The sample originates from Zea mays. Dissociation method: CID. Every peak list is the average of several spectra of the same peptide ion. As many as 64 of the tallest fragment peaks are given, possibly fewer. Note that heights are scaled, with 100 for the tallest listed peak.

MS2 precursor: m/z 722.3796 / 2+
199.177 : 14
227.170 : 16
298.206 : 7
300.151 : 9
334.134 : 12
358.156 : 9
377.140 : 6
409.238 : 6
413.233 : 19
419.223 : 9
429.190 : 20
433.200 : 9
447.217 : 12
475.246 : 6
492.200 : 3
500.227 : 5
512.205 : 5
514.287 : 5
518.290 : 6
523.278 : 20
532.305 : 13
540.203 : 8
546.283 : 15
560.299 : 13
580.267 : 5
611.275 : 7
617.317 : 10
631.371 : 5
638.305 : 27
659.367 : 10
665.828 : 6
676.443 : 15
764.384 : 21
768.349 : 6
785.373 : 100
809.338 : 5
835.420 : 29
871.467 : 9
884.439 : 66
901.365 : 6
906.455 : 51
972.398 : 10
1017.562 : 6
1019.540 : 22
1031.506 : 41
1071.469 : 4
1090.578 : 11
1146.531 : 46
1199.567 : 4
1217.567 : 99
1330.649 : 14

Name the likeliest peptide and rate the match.
ILADFVFDNYVK [99%]

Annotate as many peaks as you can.
- 785.373: y6
- 1217.567: y10
- 884.439: y7
- 1146.531: y9
- 1031.506: y8
- 638.305: y5
- 523.278: y4
- 413.233: b4
- 227.170: b2
- 1330.649: y11
- 199.177: a2
- 532.305: a5
- 560.299: b5
- 447.217: internal-LADF
- 334.134: internal-ADF
- 659.367: b6
- 433.200: internal-ADFV
- 300.151: internal-LAD
- 540.203: internal-FDNY
- 298.206: b3
- 768.349: y6-NH3
- 665.828: y11++
- 409.238: y3
- 377.140: internal-FDN
- 631.371: a6
- 492.200: internal-DNYV